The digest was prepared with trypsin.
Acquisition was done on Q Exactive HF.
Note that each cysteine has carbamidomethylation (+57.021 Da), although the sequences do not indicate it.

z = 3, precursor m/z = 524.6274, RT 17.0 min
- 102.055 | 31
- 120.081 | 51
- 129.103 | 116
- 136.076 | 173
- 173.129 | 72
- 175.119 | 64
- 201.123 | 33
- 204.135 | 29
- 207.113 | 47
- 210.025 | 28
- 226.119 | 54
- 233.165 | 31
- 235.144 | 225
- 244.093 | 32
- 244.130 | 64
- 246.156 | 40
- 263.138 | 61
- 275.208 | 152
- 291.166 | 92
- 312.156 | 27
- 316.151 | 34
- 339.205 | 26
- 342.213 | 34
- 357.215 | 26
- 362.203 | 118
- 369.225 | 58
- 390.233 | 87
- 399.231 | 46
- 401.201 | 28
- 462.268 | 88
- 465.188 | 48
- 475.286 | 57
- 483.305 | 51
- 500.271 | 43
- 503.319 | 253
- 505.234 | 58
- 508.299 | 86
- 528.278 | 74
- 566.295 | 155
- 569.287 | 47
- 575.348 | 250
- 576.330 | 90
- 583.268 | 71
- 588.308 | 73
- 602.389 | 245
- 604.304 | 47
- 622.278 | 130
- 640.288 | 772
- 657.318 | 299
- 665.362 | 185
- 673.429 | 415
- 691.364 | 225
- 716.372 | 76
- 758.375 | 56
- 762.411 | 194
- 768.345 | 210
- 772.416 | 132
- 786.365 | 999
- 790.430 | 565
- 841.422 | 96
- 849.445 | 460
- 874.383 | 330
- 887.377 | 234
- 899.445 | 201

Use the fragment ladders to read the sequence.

Precursor (3+) at m/z 524.6274: neutral mass 1570.860 Da.

y series, read from the C-terminus, beginning at water plus a proton (19.018):
y2 275.208: +256.190 = a mass that would fit K + K
y3 390.233: +115.025 = D
y4 503.319: +113.086 = L/I
y5 602.389: +99.070 = V
y6 673.429: +71.040 = A
The last y ion falls 898.44 short of MH+, which corresponds to an unresolved gap

Here is the b series, read from the N-terminus and starting from a proton (1.007):
b? 342.213: +341.206 = an unresolved gap
b? 399.231: +57.018 = G
b? 528.278: +129.047 = E
b? 657.318: +129.040 = E
b? 786.365: +129.047 = E
b? 899.445: +113.080 = L/I

These steps get as far as [341.206]GEEELAVLD[256.190], leaving the gaps open. Leu and Ile weigh the same, so both are written L.

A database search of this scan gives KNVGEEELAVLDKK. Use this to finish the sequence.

KNV weighs 341.206, for the gap of 341.206.
KK weighs 256.190, for the gap of 256.190.
Calculated mass 1570.857 Da; observed 1570.860 Da.

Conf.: firm, 99%
Ion assignments:
* 786.37 = b7+
* 640.29 = b6-NH3+
* 673.43 = y6+
* 657.32 = b6+
* 503.32 = y4+
* 602.39 = y5+
* 768.35 = b7-H2O+
* 899.45 = b8+
* 665.36 = y12++
* 275.21 = y2+
* 129.10 = y1-H2O+
* 390.23 = y3+
* 528.28 = b5+
* 244.13 = internal-DK
* 226.12 = b2-NH3+
* 399.23 = b4+
* 342.21 = b3+
* 102.06 = imm E
* 357.22 = internal-LDK